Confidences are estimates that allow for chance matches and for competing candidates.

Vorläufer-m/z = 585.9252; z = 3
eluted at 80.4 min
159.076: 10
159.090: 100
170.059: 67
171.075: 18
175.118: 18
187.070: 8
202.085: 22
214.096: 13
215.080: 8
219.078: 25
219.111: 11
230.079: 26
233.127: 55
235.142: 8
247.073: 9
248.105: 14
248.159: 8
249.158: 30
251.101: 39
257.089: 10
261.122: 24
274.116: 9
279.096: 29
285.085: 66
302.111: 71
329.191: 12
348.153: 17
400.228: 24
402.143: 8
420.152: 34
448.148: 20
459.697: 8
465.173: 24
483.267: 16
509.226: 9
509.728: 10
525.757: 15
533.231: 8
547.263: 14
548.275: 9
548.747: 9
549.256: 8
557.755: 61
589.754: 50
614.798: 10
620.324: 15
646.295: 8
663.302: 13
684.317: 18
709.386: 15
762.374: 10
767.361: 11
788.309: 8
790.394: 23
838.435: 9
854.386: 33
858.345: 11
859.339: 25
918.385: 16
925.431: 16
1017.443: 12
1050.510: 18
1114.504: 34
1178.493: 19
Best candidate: WDYLPYSM[+15.9949]HM[+15.9949]AGPR [99%]
Calculated monoisotopic mass: 1754.7545 Da | Error: -0.4 ppm | Matched intensity: 43% | Bond coverage: 9 of 13 | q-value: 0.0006 | Order not fixed by the main ion series: W1-D2, P5-Y6, S7-M8, G12-P13
Explained peaks: {"immonium W": 159.09, "b2": 302.11, "y10-CH4SO++": 557.76, "y10++": 589.75, "y10-CH4SO": 1114.50, "y8-CH4SO": 854.39, "y4": 400.23, "b3": 465.17, "y10": 1178.49, "y6": 684.32, "y1": 175.12, "PYS internal": 348.15, "y8": 918.39, "y5-CH4SO": 483.27, "y6-CH4SO": 620.32, "y5": 547.26, "y9-CH4SO": 1017.44, "y3": 329.19, "y7-CH4SO": 767.36, "a2": 274.12, "y8++": 459.70, "y11++": 646.30}

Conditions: The protease used was trypsin. Spectra from Q Exactive.